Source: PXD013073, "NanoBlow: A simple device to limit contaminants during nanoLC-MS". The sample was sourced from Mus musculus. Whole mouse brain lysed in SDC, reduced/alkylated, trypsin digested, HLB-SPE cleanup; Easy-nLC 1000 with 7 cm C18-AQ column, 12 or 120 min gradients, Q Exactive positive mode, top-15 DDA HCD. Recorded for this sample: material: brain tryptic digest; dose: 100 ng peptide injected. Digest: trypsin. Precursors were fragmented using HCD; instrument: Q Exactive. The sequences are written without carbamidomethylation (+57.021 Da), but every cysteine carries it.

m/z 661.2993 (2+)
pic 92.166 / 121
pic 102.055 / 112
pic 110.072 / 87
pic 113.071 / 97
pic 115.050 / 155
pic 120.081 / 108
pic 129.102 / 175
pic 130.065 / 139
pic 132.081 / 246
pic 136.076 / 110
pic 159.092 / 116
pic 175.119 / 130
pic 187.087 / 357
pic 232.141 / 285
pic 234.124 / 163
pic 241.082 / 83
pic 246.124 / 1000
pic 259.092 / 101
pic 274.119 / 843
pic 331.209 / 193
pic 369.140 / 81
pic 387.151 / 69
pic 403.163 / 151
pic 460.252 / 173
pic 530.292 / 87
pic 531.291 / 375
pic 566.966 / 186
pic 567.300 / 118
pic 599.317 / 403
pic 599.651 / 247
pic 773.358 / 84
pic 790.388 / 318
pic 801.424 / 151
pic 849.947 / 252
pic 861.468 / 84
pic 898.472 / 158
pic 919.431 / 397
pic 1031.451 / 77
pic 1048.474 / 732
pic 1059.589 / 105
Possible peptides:
#1 SWEEQMAEVGR [confident, 99%]
Mods: none; Theoretical neutral mass: 1320.5769 Da; Error: +5.4 ppm; Cleavages seen: 8 of 10; Precursor neutral mass: 1320.584 Da
Explained peaks: 246.124: a2, 274.119: b2, 1048.474: y9, 919.431: y8, 531.291: y5, 790.388: y7, 232.141: y2, 331.209: y3, 460.252: y4, 403.163: b3, 175.119: y1, 159.092: immonium W, 102.055: immonium E, 259.092: internal-EE, 773.358: y7-NH3, 241.082: internal-EE-H2O, 369.140: internal-EEQ-H2O, 1031.451: y9-NH3, 387.151: internal-EEQ